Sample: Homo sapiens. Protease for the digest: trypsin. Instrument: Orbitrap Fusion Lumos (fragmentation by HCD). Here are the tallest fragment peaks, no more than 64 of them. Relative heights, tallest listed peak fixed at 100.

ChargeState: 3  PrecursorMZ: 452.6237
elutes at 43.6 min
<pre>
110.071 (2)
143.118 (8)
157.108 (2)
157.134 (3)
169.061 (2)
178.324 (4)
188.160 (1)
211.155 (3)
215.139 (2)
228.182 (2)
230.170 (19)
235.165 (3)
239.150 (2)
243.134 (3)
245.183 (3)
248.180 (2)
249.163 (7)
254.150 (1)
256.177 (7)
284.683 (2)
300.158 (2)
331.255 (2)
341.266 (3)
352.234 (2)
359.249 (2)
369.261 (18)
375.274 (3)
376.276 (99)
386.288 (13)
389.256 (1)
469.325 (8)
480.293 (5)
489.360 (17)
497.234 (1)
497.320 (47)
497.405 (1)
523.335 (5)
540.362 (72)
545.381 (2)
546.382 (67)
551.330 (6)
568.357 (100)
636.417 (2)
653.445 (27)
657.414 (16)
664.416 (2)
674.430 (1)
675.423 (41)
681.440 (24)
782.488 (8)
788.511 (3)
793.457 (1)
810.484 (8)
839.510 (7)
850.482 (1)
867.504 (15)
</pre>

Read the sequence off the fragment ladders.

The precursor at m/z 452.6237 with charge 3+ has a neutral mass of 1354.849 Da.

y series, C-terminal residue first, counted from water plus a proton (19.018):
y1 376.276: +357.258 = K(+229.16)
y2 489.360: +113.084 = L/I
y3 546.382: +57.022 = G
y4 675.423: +129.041 = E
y5 788.511: +113.088 = L/I
The last y ion falls 567.35 short of MH+, which corresponds to a gap, not read here

b ions read from the N-terminal end; the starting point is a proton (1.007):
b2 256.177: +255.170 = a gap (could be R + V, in either order)
b3 369.261: +113.084 = L/I
b4 497.320: +128.059 = Q
b5 568.357: +71.037 = A
b6 681.440: +113.083 = L/I
b7 810.484: +129.044 = E
b8 867.504: +57.020 = G
Last b ion to whole peptide (MH+, less water): 470.34 = a gap (could be K(+229.16) + L/I, in either order)

Reading, N- to C-terminus: <255.170>LQALEGLK(tmt) (unresolved stretches are given as masses). I and L are not distinguished.

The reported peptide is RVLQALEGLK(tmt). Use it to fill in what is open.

255.170: RV, 255.170 by calculation
Whole peptide: calculated 1354.850 Da, measured 1354.849.

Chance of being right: 0.99
Peaks accounted for: 215.14 = internal-LE-CO | 228.18 = a2 | 230.17 = tag ion | 239.15 = b2-NH3 | 243.13 = internal-LE | 245.18 = y2++ | 249.16 = b4++ | 256.18 = b2 | 284.68 = b5++ | 300.16 = internal-LEG | 341.27 = a3 | 352.23 = b3-NH3 | 359.25 = y1-NH3 | 369.26 = b3 | 376.28 = y1 | 469.33 = a4 | 480.29 = b4-NH3 | 489.36 = y2 | 497.32 = b4 | 540.36 = a5 | 546.38 = y3 | 551.33 = b5-NH3 | 568.36 = b5 | 653.45 = a6 | 657.41 = y4-H2O | 664.42 = b6-NH3 | 675.42 = y4 | 681.44 = b6 | 782.49 = a7 | 788.51 = y5 | 793.46 = b7-NH3 | 810.48 = b7 | 839.51 = a8 | 850.48 = b8-NH3 | 867.50 = b8